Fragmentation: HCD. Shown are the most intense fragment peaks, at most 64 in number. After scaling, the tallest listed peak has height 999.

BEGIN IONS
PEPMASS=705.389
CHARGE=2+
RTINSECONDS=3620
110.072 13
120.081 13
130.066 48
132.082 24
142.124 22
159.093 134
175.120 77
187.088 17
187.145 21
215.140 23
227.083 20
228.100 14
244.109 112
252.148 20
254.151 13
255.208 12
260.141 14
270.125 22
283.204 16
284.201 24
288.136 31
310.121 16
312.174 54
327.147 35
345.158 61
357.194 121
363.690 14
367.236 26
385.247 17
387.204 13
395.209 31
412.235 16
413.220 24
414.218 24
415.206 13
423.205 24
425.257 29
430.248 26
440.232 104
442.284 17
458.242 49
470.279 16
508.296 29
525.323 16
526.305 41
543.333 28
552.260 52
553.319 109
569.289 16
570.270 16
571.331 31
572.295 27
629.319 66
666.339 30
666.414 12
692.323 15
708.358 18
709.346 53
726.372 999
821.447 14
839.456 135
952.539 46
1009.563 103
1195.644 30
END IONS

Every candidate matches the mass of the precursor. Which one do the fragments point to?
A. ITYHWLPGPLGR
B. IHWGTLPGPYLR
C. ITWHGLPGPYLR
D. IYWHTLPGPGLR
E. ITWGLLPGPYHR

ITWGLLPGPYHR, option E. Totals of matched b and y ions: 4 for A, 1 for B, 4 for C, 2 for D and 12 for E.

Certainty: almost certain, 99%
Peak identities:
110.072  H immonium
159.093  W immonium
175.120  y1
187.145  a2
215.140  b2
244.109  int WG
260.141  int TW-CO
270.125  int TW-H2O
288.136  int TW
327.147  int TWG-H2O
345.158  int TWG
357.194  int WGL
363.690  y6(2+)
430.248  a4
440.232  b4-H2O
458.242  b4
470.279  int WGLL
543.333  a5
552.260  int PGPYH
553.319  b5-H2O
571.331  b5
572.295  y4
629.319  y5
709.346  y6-NH3
726.372  y6
839.456  y7
952.539  y8
1009.563  y9
1195.644  y10